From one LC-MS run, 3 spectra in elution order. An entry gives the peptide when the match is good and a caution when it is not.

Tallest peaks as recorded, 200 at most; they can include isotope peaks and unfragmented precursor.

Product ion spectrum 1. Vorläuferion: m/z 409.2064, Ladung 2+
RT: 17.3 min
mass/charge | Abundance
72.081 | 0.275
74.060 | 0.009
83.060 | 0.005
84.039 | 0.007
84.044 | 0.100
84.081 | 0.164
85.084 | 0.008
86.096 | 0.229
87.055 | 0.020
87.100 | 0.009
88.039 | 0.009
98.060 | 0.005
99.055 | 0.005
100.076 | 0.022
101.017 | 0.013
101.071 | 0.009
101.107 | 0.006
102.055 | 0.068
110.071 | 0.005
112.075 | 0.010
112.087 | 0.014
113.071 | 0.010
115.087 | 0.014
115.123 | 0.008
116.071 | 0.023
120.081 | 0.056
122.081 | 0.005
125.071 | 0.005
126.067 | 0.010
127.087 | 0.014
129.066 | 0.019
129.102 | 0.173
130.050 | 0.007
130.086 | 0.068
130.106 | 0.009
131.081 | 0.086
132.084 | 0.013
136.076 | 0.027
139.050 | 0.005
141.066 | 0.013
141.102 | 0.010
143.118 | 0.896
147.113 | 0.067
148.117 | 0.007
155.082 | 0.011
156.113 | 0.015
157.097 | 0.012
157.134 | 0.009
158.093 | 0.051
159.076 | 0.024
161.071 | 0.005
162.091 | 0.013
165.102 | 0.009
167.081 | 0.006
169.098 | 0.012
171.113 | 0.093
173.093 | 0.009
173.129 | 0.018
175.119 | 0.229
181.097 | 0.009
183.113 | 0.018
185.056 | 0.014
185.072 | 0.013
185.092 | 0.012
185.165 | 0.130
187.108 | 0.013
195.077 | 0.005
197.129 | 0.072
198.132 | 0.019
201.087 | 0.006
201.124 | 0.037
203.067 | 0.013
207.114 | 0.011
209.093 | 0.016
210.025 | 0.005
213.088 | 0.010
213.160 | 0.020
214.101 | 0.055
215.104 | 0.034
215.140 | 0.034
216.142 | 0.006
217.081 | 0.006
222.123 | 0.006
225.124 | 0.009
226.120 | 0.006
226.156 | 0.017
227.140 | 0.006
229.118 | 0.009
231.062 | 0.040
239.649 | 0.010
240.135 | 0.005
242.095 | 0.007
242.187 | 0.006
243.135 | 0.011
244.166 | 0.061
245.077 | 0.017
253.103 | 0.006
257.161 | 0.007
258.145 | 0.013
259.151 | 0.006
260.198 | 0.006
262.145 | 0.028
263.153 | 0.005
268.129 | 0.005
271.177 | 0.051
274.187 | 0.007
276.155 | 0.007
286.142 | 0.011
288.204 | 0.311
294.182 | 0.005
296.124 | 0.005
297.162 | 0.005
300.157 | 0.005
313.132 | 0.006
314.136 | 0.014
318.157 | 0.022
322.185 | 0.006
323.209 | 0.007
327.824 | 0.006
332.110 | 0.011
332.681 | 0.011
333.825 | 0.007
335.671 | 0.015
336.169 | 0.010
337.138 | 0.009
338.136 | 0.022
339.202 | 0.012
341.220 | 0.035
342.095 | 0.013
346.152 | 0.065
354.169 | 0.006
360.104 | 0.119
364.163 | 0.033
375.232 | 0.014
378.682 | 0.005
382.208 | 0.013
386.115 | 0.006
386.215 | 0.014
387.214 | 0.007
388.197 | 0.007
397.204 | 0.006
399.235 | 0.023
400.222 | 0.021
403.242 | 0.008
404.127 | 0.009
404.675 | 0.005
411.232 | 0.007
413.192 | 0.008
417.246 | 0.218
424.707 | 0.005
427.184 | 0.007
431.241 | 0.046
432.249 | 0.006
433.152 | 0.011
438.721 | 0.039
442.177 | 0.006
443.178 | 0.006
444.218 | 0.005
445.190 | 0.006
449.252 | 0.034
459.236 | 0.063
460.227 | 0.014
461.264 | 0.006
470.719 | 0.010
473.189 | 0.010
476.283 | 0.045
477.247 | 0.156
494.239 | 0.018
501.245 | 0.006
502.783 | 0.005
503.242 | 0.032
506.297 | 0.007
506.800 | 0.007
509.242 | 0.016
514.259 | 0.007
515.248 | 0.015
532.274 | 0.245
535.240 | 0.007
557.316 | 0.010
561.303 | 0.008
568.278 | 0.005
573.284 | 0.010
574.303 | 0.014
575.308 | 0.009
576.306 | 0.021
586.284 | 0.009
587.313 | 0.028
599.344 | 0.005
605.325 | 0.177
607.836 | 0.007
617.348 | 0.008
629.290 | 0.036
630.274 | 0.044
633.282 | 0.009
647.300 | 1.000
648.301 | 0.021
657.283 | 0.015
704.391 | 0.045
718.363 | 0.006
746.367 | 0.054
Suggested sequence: unassigned

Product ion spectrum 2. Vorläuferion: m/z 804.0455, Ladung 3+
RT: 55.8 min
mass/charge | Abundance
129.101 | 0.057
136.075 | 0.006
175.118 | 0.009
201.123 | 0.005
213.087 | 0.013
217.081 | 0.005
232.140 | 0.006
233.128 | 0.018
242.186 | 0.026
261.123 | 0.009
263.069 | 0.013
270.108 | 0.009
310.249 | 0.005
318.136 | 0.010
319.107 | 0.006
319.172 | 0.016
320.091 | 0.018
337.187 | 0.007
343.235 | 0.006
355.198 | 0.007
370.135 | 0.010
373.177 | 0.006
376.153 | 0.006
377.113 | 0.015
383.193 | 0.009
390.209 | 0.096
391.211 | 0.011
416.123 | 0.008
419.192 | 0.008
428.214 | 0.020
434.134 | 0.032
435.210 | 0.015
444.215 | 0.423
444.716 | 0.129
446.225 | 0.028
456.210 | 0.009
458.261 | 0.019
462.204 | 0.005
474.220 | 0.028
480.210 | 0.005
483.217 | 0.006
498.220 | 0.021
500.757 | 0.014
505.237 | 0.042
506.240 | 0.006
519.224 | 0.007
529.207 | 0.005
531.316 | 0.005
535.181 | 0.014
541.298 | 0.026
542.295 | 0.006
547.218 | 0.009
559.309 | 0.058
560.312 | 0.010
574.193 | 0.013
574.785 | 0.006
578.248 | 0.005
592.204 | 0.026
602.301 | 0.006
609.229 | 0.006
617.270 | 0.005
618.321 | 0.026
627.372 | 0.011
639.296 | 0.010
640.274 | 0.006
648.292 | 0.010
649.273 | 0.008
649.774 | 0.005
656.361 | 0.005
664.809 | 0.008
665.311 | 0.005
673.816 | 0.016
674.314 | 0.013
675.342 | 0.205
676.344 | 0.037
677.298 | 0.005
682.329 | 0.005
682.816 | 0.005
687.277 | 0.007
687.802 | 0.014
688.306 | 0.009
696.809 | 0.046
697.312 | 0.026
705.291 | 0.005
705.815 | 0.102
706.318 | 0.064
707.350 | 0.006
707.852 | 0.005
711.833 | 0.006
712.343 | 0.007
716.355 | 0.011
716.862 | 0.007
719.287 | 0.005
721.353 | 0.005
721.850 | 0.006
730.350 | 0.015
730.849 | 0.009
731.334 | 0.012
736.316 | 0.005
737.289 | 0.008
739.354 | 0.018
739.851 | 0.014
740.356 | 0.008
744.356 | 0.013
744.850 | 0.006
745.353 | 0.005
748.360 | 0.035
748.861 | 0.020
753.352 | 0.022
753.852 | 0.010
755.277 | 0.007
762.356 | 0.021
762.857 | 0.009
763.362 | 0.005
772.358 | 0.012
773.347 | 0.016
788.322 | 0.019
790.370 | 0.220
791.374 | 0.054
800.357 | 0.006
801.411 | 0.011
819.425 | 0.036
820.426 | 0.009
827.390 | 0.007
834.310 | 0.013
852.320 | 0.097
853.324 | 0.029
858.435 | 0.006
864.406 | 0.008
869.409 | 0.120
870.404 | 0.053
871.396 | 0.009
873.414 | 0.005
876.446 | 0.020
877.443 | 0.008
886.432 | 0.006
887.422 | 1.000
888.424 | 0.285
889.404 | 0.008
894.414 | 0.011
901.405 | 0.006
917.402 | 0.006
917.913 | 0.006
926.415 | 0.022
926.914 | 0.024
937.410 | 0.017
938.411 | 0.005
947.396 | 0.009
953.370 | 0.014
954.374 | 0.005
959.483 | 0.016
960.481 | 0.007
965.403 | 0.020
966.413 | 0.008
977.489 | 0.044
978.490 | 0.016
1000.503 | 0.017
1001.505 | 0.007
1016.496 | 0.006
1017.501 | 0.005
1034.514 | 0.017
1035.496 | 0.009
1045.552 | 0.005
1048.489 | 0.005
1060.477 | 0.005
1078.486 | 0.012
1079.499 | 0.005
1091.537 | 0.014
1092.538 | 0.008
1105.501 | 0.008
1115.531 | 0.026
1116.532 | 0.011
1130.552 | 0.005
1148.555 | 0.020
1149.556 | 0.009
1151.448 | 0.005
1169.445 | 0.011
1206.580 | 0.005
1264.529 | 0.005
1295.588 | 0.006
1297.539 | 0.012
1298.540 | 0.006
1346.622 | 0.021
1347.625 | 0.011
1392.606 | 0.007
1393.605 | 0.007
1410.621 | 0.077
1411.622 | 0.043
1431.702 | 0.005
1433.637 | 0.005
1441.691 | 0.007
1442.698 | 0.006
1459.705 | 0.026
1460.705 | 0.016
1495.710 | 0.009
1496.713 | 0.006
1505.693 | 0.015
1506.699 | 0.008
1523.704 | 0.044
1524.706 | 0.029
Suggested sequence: IKTDTPYGTGGGM[+15.9949]DLPNGLDASGR picked at isotope +1 [probable]
Fragment matches: y1 (175.12) | y2 (232.14) | y3 (319.17) | y4 (390.21) | y5 (505.24) | y6 (618.32) | y7 (675.34) | y9 (886.43) | b2 (242.19) | b3 (343.24) | b4 (458.26) | b5 (559.31) | b6 (656.36) | b7 (819.43) | b8 (876.45) | b9 (977.49) | b10 (1034.51) | b11 (1091.54) | b12 (1148.56) | b12^2 (574.79) | b13 (1295.59) | b14 (1410.62) | b14^2 (705.82) | b15 (1523.70) | b15^2 (762.36) | y8-NH3 (772.36) | y9-NH3 (869.41) | y9-NH3^2 (435.21) | y19-NH3^2 (917.40) | b5-H2O (541.30) | b7-H2O (801.41) | b8-H2O (858.44) | b9-H2O (959.48) | b10-H2O (1016.50) | b12-H2O (1130.55) | b13-H2O^2 (639.30) | b14-CH4SO (1346.62) | b14-H2O (1392.61) | b14-H2O^2 (696.81) | b15-CH4SO (1459.71) | b15-H2O (1505.69) | b15-H2O^2 (753.35) | a5 (531.32) | a15 (1495.71) | TD internal (217.08) | PY-CO internal (233.13) | PY internal (261.12) | M[+15.9949]D internal (263.07) | GGGM[+15.9949] internal (319.11) | GM[+15.9949]D internal (320.09) | M[+15.9949]DL internal (376.15) | GGM[+15.9949]D internal (377.11) | TPYG internal (419.19) | KTDT internal (446.23) | imm. Y (136.08) | y4 M+1 (391.21) | y5 M+1 (506.24) | b5 M+1 (560.31) | y7 M+1 (676.34) | b14-H2O^2 M+1 (697.31) | b14^2 M+1 (706.32) | b15-H2O^2 M+1 (753.85) | b15^2 M+1 (762.86) | b15^2 M+2 (763.36) | b7 M+1 (820.43) | b8 M+1 (877.44) | b9-H2O M+1 (960.48) | b9 M+1 (978.49) | b10-H2O M+1 (1017.50) | b11 M+1 (1092.54) | b12 M+1 (1149.56) | b14-CH4SO M+1 (1347.63) | b14-H2O M+1 (1393.61) | b14 M+1 (1411.62) | b15-CH4SO M+1 (1460.71) | a15 M+1 (1496.71) | b15-H2O M+1 (1506.70) | b15 M+1 (1524.71)

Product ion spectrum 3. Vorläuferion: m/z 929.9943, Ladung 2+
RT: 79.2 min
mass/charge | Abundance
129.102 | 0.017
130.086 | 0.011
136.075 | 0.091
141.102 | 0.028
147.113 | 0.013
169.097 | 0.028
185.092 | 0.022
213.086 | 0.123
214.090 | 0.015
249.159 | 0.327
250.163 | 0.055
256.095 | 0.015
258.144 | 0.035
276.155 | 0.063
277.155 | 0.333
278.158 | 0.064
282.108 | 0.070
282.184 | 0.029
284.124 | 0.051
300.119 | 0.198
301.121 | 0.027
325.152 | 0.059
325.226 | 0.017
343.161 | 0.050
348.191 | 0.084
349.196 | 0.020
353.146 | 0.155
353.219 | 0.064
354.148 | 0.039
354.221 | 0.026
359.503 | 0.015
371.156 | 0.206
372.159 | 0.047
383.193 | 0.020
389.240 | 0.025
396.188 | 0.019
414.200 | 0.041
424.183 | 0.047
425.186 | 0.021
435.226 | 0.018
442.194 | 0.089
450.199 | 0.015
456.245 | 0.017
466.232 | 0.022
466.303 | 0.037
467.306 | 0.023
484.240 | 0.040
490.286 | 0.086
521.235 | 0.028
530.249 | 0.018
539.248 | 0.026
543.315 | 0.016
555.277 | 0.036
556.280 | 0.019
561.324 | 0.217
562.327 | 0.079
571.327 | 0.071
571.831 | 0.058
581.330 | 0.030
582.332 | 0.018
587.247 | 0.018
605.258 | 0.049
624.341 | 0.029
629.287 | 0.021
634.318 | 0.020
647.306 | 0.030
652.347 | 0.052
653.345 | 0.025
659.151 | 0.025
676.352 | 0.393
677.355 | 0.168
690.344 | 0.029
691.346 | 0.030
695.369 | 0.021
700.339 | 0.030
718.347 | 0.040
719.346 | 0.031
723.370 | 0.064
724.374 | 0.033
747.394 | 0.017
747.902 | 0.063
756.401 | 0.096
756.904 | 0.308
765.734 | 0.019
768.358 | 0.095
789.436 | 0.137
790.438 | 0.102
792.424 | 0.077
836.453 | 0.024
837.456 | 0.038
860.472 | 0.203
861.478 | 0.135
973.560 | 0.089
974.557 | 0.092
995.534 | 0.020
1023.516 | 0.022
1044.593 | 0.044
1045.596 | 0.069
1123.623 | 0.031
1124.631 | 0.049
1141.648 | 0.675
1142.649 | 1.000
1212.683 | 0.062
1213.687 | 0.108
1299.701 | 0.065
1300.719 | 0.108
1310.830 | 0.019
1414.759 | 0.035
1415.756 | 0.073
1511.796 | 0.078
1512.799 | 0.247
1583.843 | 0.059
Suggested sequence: none found

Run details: This sample is of Lathyrus oleraceus origin. Sample details: material: chloroplast membrane fraction; extract: sucrose gradient membrane fraction, in-gel tryptic digest. Cleavage enzyme: trypsin. Tandem mass spectra were obtained on Orbitrap Eclipse.